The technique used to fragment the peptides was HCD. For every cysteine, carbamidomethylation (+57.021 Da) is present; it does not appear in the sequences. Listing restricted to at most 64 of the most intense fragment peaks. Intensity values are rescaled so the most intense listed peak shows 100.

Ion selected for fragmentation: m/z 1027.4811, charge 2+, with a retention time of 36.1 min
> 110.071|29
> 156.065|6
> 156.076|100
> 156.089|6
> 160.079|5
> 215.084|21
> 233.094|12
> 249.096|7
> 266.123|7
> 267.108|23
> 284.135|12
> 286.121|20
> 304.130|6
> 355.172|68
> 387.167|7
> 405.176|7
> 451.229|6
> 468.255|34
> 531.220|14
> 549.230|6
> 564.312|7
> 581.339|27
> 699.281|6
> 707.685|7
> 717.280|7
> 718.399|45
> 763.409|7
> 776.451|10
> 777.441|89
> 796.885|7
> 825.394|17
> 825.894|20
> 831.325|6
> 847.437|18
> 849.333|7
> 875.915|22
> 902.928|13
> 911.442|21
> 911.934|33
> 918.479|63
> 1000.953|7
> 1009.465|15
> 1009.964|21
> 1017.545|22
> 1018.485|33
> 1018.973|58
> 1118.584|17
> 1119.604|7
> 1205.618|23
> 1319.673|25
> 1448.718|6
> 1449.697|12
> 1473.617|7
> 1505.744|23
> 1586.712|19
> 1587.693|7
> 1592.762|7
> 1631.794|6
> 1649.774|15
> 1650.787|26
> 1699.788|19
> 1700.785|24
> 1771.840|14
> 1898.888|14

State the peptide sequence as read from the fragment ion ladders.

The uncharged mass of the precursor at m/z 1027.4811 (2+) is 2052.948 Da.

Take water plus a proton (19.018) as the start and read the y series from the C-terminus:
y1 156.076: +137.058 = H
y2 284.135: +128.059 = Q
y3 355.172: +71.037 = A
y4 468.255: +113.083 = L/I
y5 581.339: +113.084 = L/I
y6 718.399: +137.060 = H
y7 847.437: +129.038 = E
y8 918.479: +71.042 = A
y9 1017.545: +99.066 = V
y10 1118.584: +101.039 = T
y11 1205.618: +87.034 = S
y12 1319.673: +114.055 = N
y13 1448.718: +129.045 = E
y14 1505.744: +57.026 = G
y15 1592.762: +87.018 = S
y16 1649.774: +57.012 = G
How far from the last y ion to MH+? 404.18 = residues left unassigned

In the b series, reading runs from the N-terminus and begins at a proton (1.007):
b2 233.094: +232.087 = maybe M + T; order not shown
b3 304.130: +71.036 = A
b4 405.176: +101.046 = T
b6 549.230: +144.054 = maybe G + S; order not shown
b? 849.333: +300.103 = maybe H + Y, or N + W; order not shown
b? 1473.617: +624.284 = residues left unassigned
b? 1586.712: +113.095 = L/I
b? 1699.788: +113.076 = L/I
b? 1898.888: +199.100 = maybe A + Q; order not shown
From: last b ion; to: whole peptide (MH+ - H2O); difference: 137.06 = H

The steps fix {232.087}ATGSGENSTVAEHLLAQH, where a mass stands for residues that they leave open. Leu and Ile weigh the same, so both are written L.

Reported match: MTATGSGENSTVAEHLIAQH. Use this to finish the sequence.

- MT: calculated 232.088, observed 232.087
The whole peptide comes to 2052.953 Da, against 2052.948 measured.

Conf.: very strong, 99%
Marked peaks:
156.08	y1 +H
284.14	y2 +Q
355.17	y3 +A
468.26	y4 +I
581.34	y5 +L
718.40	y6 +H
847.44	y7 +E
918.48	y8 +A
1017.55	y9 +V
1118.58	y10 +T
1205.62	y11 +S
1319.67	y12 +N
1448.72	y13 +E
1505.74	y14 +G
1592.76	y15 +S
796.89	y15^2+
1649.77	y16 +G
825.39	y16^2+
875.92	y17^2+ +T
911.44	y18^2+ +A
233.09	b2 +MT
304.13	b3 +A
405.18	b4 +T
549.23	b6 +GS
849.33	b9 +GEN
1473.62	b15
1586.71	b16 +L
1699.79	b17 +I
1898.89	b19 +AQ
266.12	y2-H2O
267.11	y2-NH3
451.23	y4-NH3
564.31	y5-NH3
1631.79	y16-H2O
902.93	y18-NH3^2+
215.08	b2-H2O
286.12	b3-H2O
387.17	b4-H2O
531.22	b6-H2O
717.28	b8-H2O
831.33	b9-H2O
1018.49	precursor-H2O^2+
1018.97	precursor-NH3^2+
110.07	immonium H
825.89	y16^2+ M+1
1650.79	y16 M+1
1700.79	b17 M+1